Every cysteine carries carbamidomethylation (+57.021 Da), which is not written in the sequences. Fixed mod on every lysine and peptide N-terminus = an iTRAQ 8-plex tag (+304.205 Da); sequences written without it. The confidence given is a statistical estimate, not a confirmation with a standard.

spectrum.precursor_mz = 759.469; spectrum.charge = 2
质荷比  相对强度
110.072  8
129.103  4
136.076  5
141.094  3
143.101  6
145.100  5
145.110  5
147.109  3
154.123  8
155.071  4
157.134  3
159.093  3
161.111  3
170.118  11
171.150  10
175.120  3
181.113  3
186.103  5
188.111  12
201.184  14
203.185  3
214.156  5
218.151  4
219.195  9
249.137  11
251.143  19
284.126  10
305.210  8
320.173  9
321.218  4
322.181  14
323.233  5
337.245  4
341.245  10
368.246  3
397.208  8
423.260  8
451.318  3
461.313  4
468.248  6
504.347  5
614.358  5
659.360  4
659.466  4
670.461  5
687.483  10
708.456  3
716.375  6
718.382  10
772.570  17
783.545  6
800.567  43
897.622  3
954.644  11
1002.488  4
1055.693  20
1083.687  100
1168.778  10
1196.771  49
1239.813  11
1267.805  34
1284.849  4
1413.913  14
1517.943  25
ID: RLLLTAGVSAGR
Estimated confidence: 40%
Alternative assignments: anything else - 60%
Assignments:
175.120 → y1
461.313 → b1
670.461 → b3-NH3
687.483 → b3
718.382 → y8
772.570 → a4
783.545 → b4-NH3
800.567 → b4
954.644 → b6-H2O
1517.943 → prec

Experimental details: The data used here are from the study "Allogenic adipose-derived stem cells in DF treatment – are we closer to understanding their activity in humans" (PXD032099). The analysed material came from Homo sapiens. Experimental condition: material: wound scraping; clinical group: neuropathic diabetic foot ulcer. Cleaved with trypsin. Spectrometer: Q Exactive. Peaks come from MaxQuant's processed lists, in which most multiply charged fragments are given as 1+.